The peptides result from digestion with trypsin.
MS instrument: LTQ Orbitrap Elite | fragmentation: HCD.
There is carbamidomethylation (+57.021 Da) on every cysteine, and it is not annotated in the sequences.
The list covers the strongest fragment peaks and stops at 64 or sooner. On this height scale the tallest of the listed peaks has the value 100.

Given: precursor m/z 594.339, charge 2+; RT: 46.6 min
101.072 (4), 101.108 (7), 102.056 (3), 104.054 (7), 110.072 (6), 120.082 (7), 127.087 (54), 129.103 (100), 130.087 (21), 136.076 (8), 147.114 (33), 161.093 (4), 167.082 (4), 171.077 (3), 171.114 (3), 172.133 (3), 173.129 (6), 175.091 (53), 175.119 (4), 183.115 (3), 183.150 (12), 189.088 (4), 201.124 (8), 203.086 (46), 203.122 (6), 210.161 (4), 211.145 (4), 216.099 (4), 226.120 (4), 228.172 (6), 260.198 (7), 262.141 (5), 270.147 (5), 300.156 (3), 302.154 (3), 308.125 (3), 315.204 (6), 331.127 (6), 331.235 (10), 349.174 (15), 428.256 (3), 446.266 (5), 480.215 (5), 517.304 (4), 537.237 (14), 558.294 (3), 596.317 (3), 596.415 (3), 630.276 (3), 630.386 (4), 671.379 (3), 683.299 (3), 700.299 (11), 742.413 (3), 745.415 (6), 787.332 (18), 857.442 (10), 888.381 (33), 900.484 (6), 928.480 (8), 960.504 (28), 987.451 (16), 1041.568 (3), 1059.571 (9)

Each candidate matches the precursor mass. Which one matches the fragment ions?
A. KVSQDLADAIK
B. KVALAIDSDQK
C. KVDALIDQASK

Choice A, KVSQDLADAIK. b and y ions matched to peaks: 17 for A, 6 for B and 5 for C.

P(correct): 0.99
Peak assignments: 101.072 immonium Q | 101.108 a1 | 129.103 y1-H2O | 130.087 y1-NH3 | 147.114 y1 | 210.161 b2-H2O | 211.145 b2-NH3 | 228.172 b2 | 260.198 y2 | 300.156 internal DLA | 315.204 b3 | 331.127 internal SQD | 331.235 y3 | 428.256 y4-H2O | 446.266 y4 | 517.304 y5 | 558.294 b5 | 630.386 y6 | 671.379 b6 | 742.413 b7 | 745.415 y7 | 857.442 b8 | 900.484 a9 | 928.480 b9 | 960.504 y9 | 1041.568 b10 | 1059.571 y10